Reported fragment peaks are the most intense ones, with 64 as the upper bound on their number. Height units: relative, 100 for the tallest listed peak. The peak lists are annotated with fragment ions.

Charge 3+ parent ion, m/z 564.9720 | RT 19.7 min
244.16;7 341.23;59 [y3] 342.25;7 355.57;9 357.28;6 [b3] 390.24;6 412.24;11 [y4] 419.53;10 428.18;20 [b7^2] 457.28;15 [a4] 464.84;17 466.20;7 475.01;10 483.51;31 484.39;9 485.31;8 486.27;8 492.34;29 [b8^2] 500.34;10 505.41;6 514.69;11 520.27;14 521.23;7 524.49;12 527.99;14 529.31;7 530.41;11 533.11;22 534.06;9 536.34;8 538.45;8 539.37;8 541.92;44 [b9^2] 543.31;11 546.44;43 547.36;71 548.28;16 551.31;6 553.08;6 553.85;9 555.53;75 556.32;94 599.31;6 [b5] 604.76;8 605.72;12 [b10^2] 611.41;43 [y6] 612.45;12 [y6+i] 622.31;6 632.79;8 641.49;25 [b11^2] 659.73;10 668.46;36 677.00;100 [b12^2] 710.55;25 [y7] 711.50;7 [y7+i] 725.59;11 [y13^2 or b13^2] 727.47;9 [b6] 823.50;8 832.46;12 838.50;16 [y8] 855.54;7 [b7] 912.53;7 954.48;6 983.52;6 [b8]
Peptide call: KDIQNQQQVQAAPPK, 99%
Chemical formula: C72H121N23O24 | Calculated mass: 1691.8955 Da | Mass error: -0.8 ppm | Share of listed intensity explained: 39% | Bonds covered: 9 of 14 | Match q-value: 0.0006 | Organism: Butyrivibrio fibrisolvens | Order taken from the database: K1-I3, Q4-N5, P13-K15

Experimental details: Experimental condition: medium: YCFA medium. Digested with trypsin. Fragmentation was carried out by CID. Low-resolution MS/MS; allow 0.5 m/z on fragment masses.